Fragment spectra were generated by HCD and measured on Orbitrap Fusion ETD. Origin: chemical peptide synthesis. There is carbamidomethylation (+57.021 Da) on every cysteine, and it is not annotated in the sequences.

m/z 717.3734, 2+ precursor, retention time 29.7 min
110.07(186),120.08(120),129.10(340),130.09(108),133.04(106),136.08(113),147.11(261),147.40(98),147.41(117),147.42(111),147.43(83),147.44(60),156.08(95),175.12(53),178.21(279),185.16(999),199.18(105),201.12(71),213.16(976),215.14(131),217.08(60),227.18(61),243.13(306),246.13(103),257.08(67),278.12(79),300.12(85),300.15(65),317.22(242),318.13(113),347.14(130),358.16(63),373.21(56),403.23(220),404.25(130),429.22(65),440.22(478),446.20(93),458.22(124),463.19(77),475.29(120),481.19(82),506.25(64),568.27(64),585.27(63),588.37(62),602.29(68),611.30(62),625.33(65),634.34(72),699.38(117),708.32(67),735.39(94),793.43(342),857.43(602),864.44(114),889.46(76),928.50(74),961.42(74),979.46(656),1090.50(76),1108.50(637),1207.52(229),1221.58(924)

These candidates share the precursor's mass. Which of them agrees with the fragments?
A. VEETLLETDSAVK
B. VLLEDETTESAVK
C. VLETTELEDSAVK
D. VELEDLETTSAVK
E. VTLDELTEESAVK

B, that is, VLLEDETTESAVK.

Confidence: high, 99%
Peaks accounted for: 185.16 is a2; 213.16 is b2; 1221.58 is y11; 979.46 is y9; 1108.50 is y10; 129.10 is y1-H2O; 243.13 is int(LE); 147.11 is y1; 317.22 is y3; 215.14 is int(LE-CO); 404.25 is y4; 864.44 is y8; 318.13 is int(TES); 130.09 is y1-NH3; 199.18 is int(LL-CO); 735.39 is y7; 300.12 is int(TES-H2O); 634.34 is y6; 602.29 is y11-H2O(2+); 358.16 is int(LED); 611.30 is y11(2+); 227.18 is int(LL); 217.08 is int(ES)